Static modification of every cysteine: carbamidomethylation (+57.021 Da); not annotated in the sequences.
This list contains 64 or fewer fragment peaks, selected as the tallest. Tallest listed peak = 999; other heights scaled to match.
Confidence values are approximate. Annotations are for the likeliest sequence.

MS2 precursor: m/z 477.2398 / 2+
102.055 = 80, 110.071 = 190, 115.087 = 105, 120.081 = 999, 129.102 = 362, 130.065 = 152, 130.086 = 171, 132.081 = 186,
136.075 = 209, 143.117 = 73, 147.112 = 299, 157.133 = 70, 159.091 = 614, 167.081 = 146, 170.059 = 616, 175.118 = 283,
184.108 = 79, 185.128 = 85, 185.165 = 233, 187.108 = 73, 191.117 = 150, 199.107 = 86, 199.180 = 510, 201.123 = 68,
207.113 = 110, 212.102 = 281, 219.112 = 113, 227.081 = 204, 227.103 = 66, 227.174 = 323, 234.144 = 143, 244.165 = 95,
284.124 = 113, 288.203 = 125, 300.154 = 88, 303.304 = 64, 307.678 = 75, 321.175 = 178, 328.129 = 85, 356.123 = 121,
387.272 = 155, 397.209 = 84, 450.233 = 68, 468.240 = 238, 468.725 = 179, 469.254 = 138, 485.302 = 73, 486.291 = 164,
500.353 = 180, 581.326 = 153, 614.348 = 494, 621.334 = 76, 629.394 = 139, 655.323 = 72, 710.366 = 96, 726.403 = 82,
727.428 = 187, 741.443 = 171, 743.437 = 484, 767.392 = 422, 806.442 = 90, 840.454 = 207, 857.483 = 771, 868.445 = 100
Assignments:
E immonium: 102.055
F immonium: 120.081
y1-H2O: 129.102
y1-NH3: 130.086
y1: 147.112
W immonium: 159.091
y2: 234.144
int. GEL: 300.154
y3: 321.175
y4-H2O: 450.233
y4: 468.240
prec-NH3 2+: 468.725
y5: 581.326
y6: 710.366
y7: 767.392
Suggested sequence: WGELFSSK - 99%
Molecular formula: C45H64N10O13
Calculated monoisotopic mass: 952.4654 Da
Precursor mass error: -0.4 ppm
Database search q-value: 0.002
Measured neutral mass: 952.465 Da

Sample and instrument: The peptides come from proteins digested with trypsin. Fragmented using HCD.